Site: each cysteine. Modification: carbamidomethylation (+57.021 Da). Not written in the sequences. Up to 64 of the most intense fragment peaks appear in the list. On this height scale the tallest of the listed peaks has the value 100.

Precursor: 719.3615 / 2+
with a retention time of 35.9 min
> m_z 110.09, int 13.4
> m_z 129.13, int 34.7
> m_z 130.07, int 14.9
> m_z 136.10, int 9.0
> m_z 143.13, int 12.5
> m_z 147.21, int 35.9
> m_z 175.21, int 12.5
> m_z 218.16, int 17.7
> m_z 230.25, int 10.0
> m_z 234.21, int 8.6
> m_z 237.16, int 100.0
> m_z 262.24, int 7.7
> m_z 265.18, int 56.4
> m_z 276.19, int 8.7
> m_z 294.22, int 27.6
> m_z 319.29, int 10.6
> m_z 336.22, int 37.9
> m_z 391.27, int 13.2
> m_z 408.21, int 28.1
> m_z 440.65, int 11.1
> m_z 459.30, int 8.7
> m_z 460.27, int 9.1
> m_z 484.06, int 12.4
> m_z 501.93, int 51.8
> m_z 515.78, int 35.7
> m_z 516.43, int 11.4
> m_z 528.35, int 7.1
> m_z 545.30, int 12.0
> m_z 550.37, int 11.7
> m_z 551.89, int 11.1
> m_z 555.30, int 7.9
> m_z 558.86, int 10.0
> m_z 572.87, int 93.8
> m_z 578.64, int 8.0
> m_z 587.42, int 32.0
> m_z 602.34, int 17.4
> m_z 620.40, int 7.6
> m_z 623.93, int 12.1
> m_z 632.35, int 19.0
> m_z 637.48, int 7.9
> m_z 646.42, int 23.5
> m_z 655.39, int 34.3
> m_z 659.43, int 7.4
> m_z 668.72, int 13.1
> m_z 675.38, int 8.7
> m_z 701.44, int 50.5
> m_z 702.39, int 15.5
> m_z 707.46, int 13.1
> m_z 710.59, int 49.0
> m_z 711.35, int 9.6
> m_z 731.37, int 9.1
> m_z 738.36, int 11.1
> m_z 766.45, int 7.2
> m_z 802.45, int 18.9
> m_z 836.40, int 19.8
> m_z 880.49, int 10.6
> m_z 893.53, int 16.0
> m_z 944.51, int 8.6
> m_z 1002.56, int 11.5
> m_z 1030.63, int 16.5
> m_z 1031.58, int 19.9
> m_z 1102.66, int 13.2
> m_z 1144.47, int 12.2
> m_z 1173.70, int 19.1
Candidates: {"TYAASK(+14.02)AEGHNFK": 0.85}
Modifications: methylation on K6
Elemental formula: C64H96N18O20
Mass error: +2.5 ppm
Bonds covered: 11 of 12
Precursor neutral mass: 1436.708 Da
Marked peaks:
m/z 110.09: Imm-H
m/z 129.13: y_1-H2O
m/z 136.10: Imm-Y
m/z 147.21: y_1
m/z 237.16: a_2
m/z 265.18: b_2
m/z 276.19: y_2-H2O
m/z 294.22: y_2
m/z 336.22: b_3
m/z 391.27: y_3-NH3
m/z 408.21: y_3
m/z 515.78: b_10++
m/z 516.43: y_9++
m/z 528.35: y_4-NH3
m/z 545.30: y_4
m/z 551.89: y_10++
m/z 572.87: b_11++
m/z 578.64: y_11-H2O++
m/z 587.42: y_11++
m/z 602.34: y_5
m/z 637.48: b_12-H2O++
m/z 646.42: b_12++
m/z 707.46: b_7
m/z 710.59: precursor-H2O++
m/z 731.37: y_6
m/z 802.45: y_7
m/z 836.40: b_8
m/z 893.53: b_9
m/z 944.51: y_8
m/z 1002.56: a_10
m/z 1030.63: b_10
m/z 1031.58: y_9
m/z 1102.66: y_10
m/z 1144.47: b_11
m/z 1173.70: y_11

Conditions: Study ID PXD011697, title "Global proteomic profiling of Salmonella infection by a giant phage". The sample is from Salmonella phage SPN3US. Experimental condition: material: cells; medium: M9CA medium with glucose. The proteins underwent trypsin digestion. The peptides were measured on Orbitrap Fusion Lumos. Fragments were measured at unit resolution, so match them within 0.5 m/z.